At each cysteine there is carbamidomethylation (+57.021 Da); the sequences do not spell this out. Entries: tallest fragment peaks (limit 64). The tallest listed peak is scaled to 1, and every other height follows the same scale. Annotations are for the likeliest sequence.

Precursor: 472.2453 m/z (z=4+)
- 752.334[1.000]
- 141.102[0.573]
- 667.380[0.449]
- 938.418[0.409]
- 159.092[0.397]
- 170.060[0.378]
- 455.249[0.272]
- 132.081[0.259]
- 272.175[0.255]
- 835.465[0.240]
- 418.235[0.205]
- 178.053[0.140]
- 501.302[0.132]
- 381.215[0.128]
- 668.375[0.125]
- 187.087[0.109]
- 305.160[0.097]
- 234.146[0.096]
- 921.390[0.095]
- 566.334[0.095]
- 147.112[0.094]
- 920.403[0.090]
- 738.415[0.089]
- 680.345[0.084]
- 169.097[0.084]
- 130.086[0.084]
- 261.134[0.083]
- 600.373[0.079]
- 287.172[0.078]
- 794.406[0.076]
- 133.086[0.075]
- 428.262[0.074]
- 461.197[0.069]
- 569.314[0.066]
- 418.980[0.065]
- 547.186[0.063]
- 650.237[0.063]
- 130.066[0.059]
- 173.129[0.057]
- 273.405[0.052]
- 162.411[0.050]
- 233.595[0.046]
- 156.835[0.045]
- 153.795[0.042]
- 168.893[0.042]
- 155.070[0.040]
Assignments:
| m/z | ion |
|---|---|
| 147.11 | y1 |
| 234.15 | y2 |
| 381.22 | y3 |
| 566.33 | y5 |
| 667.38 | y6 |
| 738.42 | y7 |
| 835.47 | y8 |
| 418.24 | y8 2+ |
| 130.09 | y1-NH3 |
| 272.18 | a2 |
| 287.17 | int. TGK |
| 159.09 | imm(W) |
Best candidate: LWGERFFDPATGKFSK - 90%
Modifications: none; Molecular formula: C90H128N22O23; Bonds covered: 7 of 15; Taxon: Salmo salar; Observed mass: 1884.952 Da

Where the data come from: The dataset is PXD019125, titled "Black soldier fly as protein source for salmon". Species of origin: Salmo salar. Conditions of this sample: material: skin mucus; time: 7 weeks of feeding. The digestion used trypsin. Acquisition: HCD on Q Exactive.